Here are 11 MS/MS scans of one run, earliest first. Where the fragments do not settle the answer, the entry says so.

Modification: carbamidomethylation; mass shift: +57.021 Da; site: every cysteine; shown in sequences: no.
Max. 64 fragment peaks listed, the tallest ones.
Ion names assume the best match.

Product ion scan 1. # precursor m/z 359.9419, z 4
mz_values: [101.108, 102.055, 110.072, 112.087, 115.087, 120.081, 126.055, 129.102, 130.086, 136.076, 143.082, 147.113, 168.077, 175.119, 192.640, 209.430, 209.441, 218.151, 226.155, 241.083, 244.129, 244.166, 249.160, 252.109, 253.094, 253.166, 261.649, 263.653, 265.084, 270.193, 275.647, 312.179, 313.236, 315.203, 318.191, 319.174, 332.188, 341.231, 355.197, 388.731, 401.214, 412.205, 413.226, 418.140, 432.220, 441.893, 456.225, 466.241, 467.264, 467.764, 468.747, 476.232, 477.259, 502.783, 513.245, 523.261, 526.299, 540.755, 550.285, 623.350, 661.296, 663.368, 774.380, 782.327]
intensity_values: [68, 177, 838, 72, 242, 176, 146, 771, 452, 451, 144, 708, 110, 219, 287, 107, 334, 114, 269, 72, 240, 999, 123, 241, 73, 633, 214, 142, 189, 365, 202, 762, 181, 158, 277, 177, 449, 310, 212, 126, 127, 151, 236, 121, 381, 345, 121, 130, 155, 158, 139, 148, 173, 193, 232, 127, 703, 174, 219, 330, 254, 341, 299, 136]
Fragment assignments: 101.108 (Imm-K) | 110.072 (Imm-H) | 112.087 (Imm-R-NH3) | 115.087 (int. AA-CO) | 129.102 (y1-H2O) | 130.086 (y1-NH3) | 143.082 (int. AA) | 147.113 (y1) | 226.155 (y2-H2O) | 244.166 (y2) | 252.109 (int. GGH) | 253.166 (b2-NH3) | 263.653 (b6²⁺) | 270.193 (b2) | 313.236 (a3) | 332.188 (b7²⁺) | 341.231 (b3) | 355.197 (y3-H2O) | 388.731 (b8²⁺) | 418.140 (int. CQQ[Deamidated]) | 441.893 (y12³⁺) | 456.225 (y7²⁺) | 468.747 (b9²⁺) | 513.245 (y9²⁺) | 661.296 (y5) | 663.368 (b7) | 774.380 (y6)
Possible identities:
- IRAAGGHLCQQ[Deamidated]PK (55%)
- IRAAGGHLCQ[Deamidated]QPK (45%)
The peaks do not settle the modification site.

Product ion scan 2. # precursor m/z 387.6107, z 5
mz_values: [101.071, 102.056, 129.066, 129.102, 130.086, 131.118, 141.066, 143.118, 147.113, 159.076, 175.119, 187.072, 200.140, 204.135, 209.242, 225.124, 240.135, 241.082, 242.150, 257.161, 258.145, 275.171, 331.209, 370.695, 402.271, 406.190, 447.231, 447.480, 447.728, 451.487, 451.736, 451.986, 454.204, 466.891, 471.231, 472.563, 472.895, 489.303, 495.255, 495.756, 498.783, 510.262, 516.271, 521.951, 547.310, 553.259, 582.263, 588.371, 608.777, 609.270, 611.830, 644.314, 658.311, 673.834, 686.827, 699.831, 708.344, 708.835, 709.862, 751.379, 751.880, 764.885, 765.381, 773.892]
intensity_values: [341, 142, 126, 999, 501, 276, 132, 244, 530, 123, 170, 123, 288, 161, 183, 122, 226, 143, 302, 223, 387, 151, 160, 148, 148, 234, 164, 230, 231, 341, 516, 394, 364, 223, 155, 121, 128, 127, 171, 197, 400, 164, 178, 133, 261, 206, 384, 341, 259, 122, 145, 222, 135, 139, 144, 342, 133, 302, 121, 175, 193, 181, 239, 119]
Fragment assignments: 101.071 (Imm-Q) | 102.056 (Imm-E) | 129.102 (y1-H2O) | 130.086 (y1-NH3) | 147.113 (y1) | 225.124 (b2-NH3) | 242.150 (b2) | 257.161 (y2-H2O) | 258.145 (y2-NH3) | 275.171 (y2) | 471.231 (int. QEGR) | 489.303 (y4) | 498.783 (y8²⁺) | 521.951 (y13³⁺) | 588.371 (y5) | 611.830 (y10²⁺) | 673.834 (b11²⁺) | 764.885 (b13-H2O²⁺) | 765.381 (b13-NH3²⁺) | 773.892 (b13²⁺)
Possible identities:
- LQEGRQPEHRDVTLQK (99%)
PTMs: none; Intensity explained: 38%; Residues the ladder does not order: L1-Q2, G4-Q6, P7-E8, H9-D11

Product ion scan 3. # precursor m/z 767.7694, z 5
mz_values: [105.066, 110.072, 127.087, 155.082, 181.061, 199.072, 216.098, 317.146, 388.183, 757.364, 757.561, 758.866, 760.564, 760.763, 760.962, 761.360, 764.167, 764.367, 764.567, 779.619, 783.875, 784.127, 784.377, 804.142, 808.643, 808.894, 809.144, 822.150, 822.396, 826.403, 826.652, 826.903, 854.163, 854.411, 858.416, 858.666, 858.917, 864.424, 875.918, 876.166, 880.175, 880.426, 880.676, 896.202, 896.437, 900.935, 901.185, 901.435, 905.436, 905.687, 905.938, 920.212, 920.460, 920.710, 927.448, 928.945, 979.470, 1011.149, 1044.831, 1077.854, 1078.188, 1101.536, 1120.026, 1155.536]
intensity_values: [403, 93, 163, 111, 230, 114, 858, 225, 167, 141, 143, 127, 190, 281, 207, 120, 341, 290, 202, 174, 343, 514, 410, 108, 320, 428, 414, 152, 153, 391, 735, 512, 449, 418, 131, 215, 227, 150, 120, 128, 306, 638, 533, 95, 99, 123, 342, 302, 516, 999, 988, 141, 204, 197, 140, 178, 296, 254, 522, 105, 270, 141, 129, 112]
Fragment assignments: 110.072 (Imm-H) | 199.072 (b2-NH3) | 216.098 (b2) | 317.146 (b3) | 388.183 (int. TSQA) | 764.167 (p-NH3⁵⁺) | 764.367 (y14²⁺) | 826.903 (b17²⁺) | 864.424 (y16²⁺) | 927.448 (y26³⁺) | 928.945 (y17²⁺) | 979.470 (y18²⁺) | 1011.149 (y29³⁺) | 1044.831 (y30³⁺) | 1077.854 (y31³⁺) | 1078.188 (y31³⁺ isotope) | 1101.536 (y32³⁺) | 1120.026 (y21²⁺) | 1155.536 (b12)
Possible identities:
- SQTSQAVTGGHTQIQAGSHTETVEQDRSQTVSHGGAR at M+1 (75%)

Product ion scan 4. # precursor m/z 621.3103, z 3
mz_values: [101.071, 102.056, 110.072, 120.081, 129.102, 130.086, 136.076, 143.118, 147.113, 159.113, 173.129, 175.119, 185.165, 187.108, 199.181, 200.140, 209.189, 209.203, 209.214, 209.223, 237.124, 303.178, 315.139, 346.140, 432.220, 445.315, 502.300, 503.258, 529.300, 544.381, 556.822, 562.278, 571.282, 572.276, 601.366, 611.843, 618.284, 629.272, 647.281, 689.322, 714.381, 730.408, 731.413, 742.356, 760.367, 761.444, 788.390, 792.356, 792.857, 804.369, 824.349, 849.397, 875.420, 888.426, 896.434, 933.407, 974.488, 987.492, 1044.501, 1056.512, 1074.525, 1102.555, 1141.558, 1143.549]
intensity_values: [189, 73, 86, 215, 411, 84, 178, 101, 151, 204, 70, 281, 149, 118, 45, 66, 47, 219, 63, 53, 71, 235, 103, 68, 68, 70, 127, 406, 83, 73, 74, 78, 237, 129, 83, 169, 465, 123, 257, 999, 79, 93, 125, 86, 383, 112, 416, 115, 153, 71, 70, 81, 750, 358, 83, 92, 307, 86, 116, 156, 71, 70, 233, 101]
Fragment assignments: 101.071 (Imm-Q) | 102.056 (Imm-E) | 159.113 (int. VS-CO) | 175.119 (y1) | 187.108 (int. VS) | 303.178 (y2) | 315.139 (b5-H2O²⁺) | 432.220 (y3) | 503.258 (y4) | 618.284 (y5) | 629.272 (b5-H2O) | 647.281 (b5) | 689.322 (y6) | 742.356 (b6-H2O) | 760.367 (b6) | 788.390 (y7) | 875.420 (y8) | 888.426 (b7) | 974.488 (y9) | 987.492 (b8) | 1056.512 (b9-H2O) | 1074.525 (b9) | 1102.555 (y10)
Possible identities:
- KQ[Deamidated]CQTLQVSVADAEQR (50%)
- KQCQ[Deamidated]TLQVSVADAEQR (50%)
The peaks do not settle the modification site.

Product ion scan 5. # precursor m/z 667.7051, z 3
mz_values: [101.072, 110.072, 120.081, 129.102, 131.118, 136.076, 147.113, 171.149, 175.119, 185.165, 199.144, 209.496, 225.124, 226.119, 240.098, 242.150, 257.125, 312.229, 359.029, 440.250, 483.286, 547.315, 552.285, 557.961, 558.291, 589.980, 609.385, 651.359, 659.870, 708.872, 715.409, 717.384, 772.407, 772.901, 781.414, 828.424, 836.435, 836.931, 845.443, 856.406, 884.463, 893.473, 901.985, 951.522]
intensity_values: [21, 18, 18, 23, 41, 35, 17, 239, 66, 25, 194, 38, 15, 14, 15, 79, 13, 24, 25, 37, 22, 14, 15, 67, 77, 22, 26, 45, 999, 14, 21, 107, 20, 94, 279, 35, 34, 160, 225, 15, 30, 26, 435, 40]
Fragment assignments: 101.072 (Imm-Q) | 110.072 (Imm-H) | 171.149 (a2) | 175.119 (y1) | 199.144 (b2) | 226.119 (int. PQ) | 242.150 (int. LQ) | 257.125 (int. QQ) | 312.229 (b3) | 483.286 (y8²⁺) | 547.315 (y9²⁺) | 609.385 (y5) | 651.359 (y11-NH3²⁺) | 659.870 (y11²⁺) | 708.872 (y12-NH3²⁺) | 717.384 (y12²⁺) | 772.407 (y13-H2O²⁺) | 772.901 (y13-NH3²⁺) | 781.414 (y13²⁺) | 836.435 (y14-H2O²⁺) | 836.931 (y14-NH3²⁺) | 845.443 (y14²⁺) | 893.473 (y15-NH3²⁺) | 901.985 (y15²⁺) | 951.522 (y16²⁺)
Possible identities:
- VVLQQDPQQAREHALLR (99%)
PTMs: none; Intensity explained: 85%; Residues the ladder does not order: P7-Q8, A10-E12, H13-L16

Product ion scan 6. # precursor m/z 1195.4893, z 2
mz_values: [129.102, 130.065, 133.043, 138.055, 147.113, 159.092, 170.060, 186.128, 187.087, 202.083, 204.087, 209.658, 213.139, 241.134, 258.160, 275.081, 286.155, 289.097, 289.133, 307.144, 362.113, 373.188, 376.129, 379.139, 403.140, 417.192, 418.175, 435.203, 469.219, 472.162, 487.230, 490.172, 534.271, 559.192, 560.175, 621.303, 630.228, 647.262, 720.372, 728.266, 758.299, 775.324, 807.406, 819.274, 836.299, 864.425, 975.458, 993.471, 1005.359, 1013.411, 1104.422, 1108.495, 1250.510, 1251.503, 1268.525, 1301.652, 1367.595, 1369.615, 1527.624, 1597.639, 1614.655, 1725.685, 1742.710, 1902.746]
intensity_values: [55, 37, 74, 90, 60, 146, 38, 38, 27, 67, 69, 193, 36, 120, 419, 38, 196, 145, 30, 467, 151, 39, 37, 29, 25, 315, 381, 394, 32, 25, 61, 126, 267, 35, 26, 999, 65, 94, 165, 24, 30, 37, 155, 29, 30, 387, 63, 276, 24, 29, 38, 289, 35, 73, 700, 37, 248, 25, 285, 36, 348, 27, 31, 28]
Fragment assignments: 129.102 (y1-H2O) | 133.043 (Imm-C(cam)) | 147.113 (y1) | 159.092 (Imm-W) | 202.083 (int. SN) | 258.160 (a2) | 275.081 (int. NC) | 286.155 (b2) | 289.097 (int. CQ) | 289.133 (y2-H2O) | 307.144 (y2) | 362.113 (int. SNC) | 373.188 (b3) | 376.129 (int. CQS) | 403.140 (int. NCQ) | 417.192 (y3-H2O) | 418.175 (y3-NH3) | 435.203 (y3) | 469.219 (b4-H2O) | 487.230 (b4) | 490.172 (int. SNCQ) | 534.271 (y4) | 621.303 (y5) | 630.228 (b5-NH3) | 647.262 (b5) | 720.372 (y6) | 758.299 (b6-NH3) | 775.324 (b6) | 807.406 (y7) | 864.425 (y8) | 975.458 (y9-H2O) | 993.471 (y9) | 1005.359 (b8-NH3) | 1104.422 (b9-NH3) | 1108.495 (y10) | 1250.510 (y11-H2O) | 1251.503 (y11-NH3) | 1268.525 (y11) | 1367.595 (y12) | 1527.624 (y13) | 1597.639 (y14-NH3) | 1614.655 (y14) | 1725.685 (y15-NH3) | 1742.710 (y15) | 1902.746 (y16)
Possible identities:
- WVSNCQSCVCDEGSVSVQCK at M+1 (90%)
PTMs: only the fixed ones; Intensity explained: 89%; Residues the ladder does not order: W1-V2

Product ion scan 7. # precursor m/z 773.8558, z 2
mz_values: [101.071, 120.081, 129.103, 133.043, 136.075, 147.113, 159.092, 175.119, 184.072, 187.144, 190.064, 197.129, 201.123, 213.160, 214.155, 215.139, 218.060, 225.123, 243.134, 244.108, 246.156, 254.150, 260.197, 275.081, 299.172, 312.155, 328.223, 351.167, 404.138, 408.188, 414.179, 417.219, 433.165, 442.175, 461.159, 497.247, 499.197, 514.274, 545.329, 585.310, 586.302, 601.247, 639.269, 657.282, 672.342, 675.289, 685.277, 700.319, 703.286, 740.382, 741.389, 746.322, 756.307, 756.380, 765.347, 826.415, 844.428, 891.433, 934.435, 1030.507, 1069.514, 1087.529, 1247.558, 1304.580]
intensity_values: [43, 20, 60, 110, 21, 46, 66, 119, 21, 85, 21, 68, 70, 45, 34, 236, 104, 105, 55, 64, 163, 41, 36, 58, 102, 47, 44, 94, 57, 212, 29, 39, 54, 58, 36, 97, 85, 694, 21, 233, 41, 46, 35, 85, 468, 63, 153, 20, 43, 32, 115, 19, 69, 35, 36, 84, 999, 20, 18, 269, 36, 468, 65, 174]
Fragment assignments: 133.043 (Imm-C(cam)) | 159.092 (Imm-W) | 175.119 (y1) | 190.064 (int. GC-CO) | 215.139 (a2) | 218.060 (int. GC) | 225.123 (b2-H2O) | 243.134 (b2) | 244.108 (int. GW) | 246.156 (y2) | 275.081 (int. GCG) | 404.138 (int. CGW) | 417.219 (y4) | 442.175 (b4-H2O) | 461.159 (int. GCGW) | 497.247 (y5-NH3) | 499.197 (b5-H2O) | 514.274 (y5) | 585.310 (y6) | 672.342 (y7) | 675.289 (a6) | 685.277 (b6-H2O) | 703.286 (b6) | 756.307 (b7-H2O) | 765.347 (p-NH3²⁺) | 826.415 (y9-H2O) | 844.428 (y9) | 1030.507 (y10) | 1069.514 (y11-H2O) | 1087.529 (y11) | 1247.558 (y12) | 1304.580 (y13)
Possible identities:
- Q[Deamidated]LGCGWATSAPGNAR (99%)
PTMs: deamidation on Q1; Intensity explained: 76%; Residues the ladder does not order: Q1-L2, A7-T8, G12-N13

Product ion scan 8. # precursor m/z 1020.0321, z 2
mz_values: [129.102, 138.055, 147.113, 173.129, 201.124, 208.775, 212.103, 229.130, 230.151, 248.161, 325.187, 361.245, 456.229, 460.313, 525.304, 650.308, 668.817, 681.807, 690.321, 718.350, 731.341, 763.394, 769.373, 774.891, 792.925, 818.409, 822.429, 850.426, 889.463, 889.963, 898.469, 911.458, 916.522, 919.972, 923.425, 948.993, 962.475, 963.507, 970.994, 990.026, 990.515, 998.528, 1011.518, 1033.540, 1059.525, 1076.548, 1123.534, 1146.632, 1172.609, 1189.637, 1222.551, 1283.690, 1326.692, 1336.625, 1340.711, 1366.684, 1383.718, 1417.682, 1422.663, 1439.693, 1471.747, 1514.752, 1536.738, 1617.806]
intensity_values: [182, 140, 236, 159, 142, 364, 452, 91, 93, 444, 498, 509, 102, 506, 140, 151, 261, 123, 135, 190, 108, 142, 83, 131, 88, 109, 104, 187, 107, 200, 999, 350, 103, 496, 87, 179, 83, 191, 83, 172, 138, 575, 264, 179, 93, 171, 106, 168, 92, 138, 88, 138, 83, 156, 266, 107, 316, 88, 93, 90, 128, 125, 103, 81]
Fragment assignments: 129.102 (y1-H2O) | 147.113 (y1) | 173.129 (a2) | 201.124 (b2) | 230.151 (y2-H2O) | 248.161 (y2) | 325.187 (int. PNL) | 361.245 (y3) | 456.229 (int. PNLM) | 460.313 (y4) | 525.304 (b5) | 650.308 (int. PNLMGH) | 822.429 (a8) | 850.426 (b8) | 911.458 (y16-NH3²⁺) | 916.522 (y8) | 919.972 (y16²⁺) | 963.507 (b9) | 1011.518 (p-NH3²⁺) | 1059.525 (y9-NH3) | 1076.548 (y9) | 1123.534 (b10) | 1172.609 (y10-NH3) | 1189.637 (y10) | 1326.692 (y11) | 1366.684 (y12-NH3) | 1383.718 (y12) | 1514.752 (y13)
Possible identities:
- VTPNLMGHLCGNQ[Deamidated]RVLTK (70%)
- VTPNLMGHLCGN[Deamidated]QRVLTK (15%)
- VTPNLMGHLCGNQR[Deamidated]VLTK (10%)
The peaks do not settle the modification site.

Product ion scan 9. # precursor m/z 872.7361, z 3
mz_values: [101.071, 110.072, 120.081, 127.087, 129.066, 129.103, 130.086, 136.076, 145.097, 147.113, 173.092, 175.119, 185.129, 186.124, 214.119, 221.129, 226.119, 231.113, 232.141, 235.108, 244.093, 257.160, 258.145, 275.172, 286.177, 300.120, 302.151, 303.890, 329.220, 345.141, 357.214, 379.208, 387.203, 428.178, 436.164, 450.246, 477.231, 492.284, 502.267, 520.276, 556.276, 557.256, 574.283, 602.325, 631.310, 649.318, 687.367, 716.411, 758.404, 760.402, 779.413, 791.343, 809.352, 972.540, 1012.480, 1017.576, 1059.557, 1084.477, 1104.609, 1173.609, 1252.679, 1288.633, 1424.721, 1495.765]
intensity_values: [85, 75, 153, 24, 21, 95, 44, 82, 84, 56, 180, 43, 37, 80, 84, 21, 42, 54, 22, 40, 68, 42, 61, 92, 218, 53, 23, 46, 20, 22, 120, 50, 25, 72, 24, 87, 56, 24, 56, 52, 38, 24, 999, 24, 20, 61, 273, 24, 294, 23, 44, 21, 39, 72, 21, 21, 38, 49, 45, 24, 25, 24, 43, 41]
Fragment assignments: 101.071 (Imm-Q) | 120.081 (Imm-F) | 129.103 (y1-H2O) | 130.086 (y1-NH3) | 136.076 (Imm-Y) | 145.097 (a2) | 147.113 (y1) | 173.092 (b2) | 185.129 (int. AL) | 235.108 (int. AY) | 244.093 (int. QD) | 257.160 (y2-H2O) | 258.145 (y2-NH3) | 275.172 (y2) | 286.177 (b3) | 300.120 (int. PSD) | 329.220 (a4) | 357.214 (b4) | 428.178 (int. PSDQ) | 436.164 (int. CFQ) | 477.231 (y4) | 492.284 (a5) | 502.267 (b5-H2O) | 520.276 (b5) | 556.276 (y5-H2O) | 557.256 (y5-NH3) | 574.283 (y5) | 631.310 (b6-H2O) | 649.318 (b6) | 687.367 (y6) | 758.404 (y7) | 791.343 (b7-H2O) | 809.352 (b7) | 972.540 (y9) | 1084.477 (b9) | 1173.609 (y11) | 1288.633 (y12)
Possible identities:
- TALAYECFQDQDNSTLALPSDQK at M+1 (85%)
PTMs: only the fixed ones; Intensity explained: 78%; Residues the ladder does not order: T1-A2, F8-Q9, D10-Q11, N13-S14, T15-L16, S20-D21

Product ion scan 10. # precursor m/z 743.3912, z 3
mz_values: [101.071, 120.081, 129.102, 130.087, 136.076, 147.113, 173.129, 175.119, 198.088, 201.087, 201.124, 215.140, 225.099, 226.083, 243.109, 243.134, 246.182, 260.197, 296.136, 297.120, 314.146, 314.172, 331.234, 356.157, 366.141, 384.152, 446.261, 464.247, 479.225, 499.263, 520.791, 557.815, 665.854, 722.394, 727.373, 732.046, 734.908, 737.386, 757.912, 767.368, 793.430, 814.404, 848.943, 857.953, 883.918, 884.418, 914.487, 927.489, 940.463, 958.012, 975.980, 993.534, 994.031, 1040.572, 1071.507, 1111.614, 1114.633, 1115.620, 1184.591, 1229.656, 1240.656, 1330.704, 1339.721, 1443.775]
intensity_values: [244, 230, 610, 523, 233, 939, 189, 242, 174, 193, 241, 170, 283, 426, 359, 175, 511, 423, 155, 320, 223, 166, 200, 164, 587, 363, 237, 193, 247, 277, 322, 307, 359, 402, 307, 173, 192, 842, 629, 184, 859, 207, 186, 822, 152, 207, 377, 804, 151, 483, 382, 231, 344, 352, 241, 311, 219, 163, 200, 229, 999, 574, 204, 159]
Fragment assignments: 101.071 (a1) | 129.102 (y1-H2O) | 130.087 (y1-NH3) | 147.113 (y1) | 173.129 (int. SL-CO) | 201.087 (int. Q[Deamidated]A) | 201.124 (int. SL) | 215.140 (int. IT) | 225.099 (b2-H2O) | 226.083 (b2-NH3) | 243.109 (b2) | 243.134 (int. LQ[Deamidated]) | 260.197 (y2) | 296.136 (b3-H2O) | 297.120 (b3-NH3) | 314.146 (b3) | 314.172 (int. LQ[Deamidated]A) | 331.234 (y3) | 384.152 (b4-NH3) | 557.815 (y10²⁺) | 665.854 (y12²⁺) | 722.394 (y13²⁺) | 737.386 (p-H2O³⁺) | 757.912 (y14²⁺) | 767.368 (b8-H2O) | 793.430 (y15²⁺) | 848.943 (y16-H2O²⁺) | 857.953 (y16²⁺) | 883.918 (b17-H2O²⁺) | 884.418 (b17-NH3²⁺) | 914.487 (y17²⁺) | 940.463 (b18-H2O²⁺) | 958.012 (y18²⁺) | 975.980 (b19-H2O²⁺) | 993.534 (y19²⁺) | 994.031 (y19²⁺ isotope) | 1114.633 (y10) | 1229.656 (y11) | 1330.704 (y12) | 1443.775 (y13)
Possible identities:
- QNASLQ[Deamidated]AAITDAEQRGELALK (99%)
PTMs: deamidation on Q6; Intensity explained: 65%; Residues the ladder does not order: Q1-N2, A12-L18

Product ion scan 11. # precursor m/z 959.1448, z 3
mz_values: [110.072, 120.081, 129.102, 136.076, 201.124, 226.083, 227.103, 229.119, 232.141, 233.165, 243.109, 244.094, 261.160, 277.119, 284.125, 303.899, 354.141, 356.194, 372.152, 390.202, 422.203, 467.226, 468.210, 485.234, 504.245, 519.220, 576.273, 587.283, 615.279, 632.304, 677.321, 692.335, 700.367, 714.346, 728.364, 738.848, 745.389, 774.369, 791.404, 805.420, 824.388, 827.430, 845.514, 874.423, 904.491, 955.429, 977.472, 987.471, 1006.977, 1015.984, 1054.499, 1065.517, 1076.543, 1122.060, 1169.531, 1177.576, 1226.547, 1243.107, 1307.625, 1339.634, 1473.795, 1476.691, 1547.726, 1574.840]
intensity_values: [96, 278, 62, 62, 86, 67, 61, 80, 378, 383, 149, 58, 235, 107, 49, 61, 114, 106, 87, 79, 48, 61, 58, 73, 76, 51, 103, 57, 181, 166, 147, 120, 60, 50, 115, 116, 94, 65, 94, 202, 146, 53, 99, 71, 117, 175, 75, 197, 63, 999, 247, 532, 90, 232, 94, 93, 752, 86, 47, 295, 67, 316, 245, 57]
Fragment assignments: 110.072 (Imm-H) | 120.081 (Imm-F) | 201.124 (int. SI) | 226.083 (int. EN-H2O) | 227.103 (int. PE) | 232.141 (y2) | 233.165 (a2) | 243.109 (int. NQ) | 244.094 (int. EN) | 261.160 (b2) | 277.119 (int. FE) | 284.125 (int. GPE) | 354.141 (int. ENQ-H2O) | 356.194 (int. NQL) | 372.152 (int. ENQ) | 390.202 (b3) | 485.234 (int. ENQL) | 504.245 (b4) | 519.220 (int. FENQ) | 576.273 (y6) | 615.279 (b5-NH3) | 632.304 (b5) | 677.321 (y7) | 728.364 (b6-NH3) | 738.848 (y14²⁺) | 745.389 (b6) | 774.369 (y15²⁺) | 824.388 (y8) | 827.430 (b7-NH3) | 874.423 (y17²⁺) | 955.429 (y9) | 987.471 (y19²⁺) | 1006.977 (y20-H2O²⁺) | 1015.984 (y20²⁺) | 1054.499 (y10) | 1065.517 (y21²⁺) | 1122.060 (y22²⁺) | 1169.531 (y11) | 1177.576 (y23-NH3²⁺) | 1226.547 (y12) | 1243.107 (y24²⁺) | 1307.625 (y25²⁺) | 1339.634 (y13) | 1476.691 (y14) | 1547.726 (y15)
Possible identities:
- LFENQLVGPESIAHIGDVMFTGTADGR at M+1 (90%)
PTMs: none; Intensity explained: 84%; Residues the ladder does not order: L1-F2, P9-E10, S11-I12, G22-D25, G26-R27

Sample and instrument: The biological source of the sample is Homo sapiens. Experimental condition: material: stimulated saliva; extract: LysC and trypsin digest; method: nano-LC C18 reversed phase, Q Exactive HF, top12 DDA HCD. The protein sample was treated with trypsin for digestion. Fragmentation used: HCD.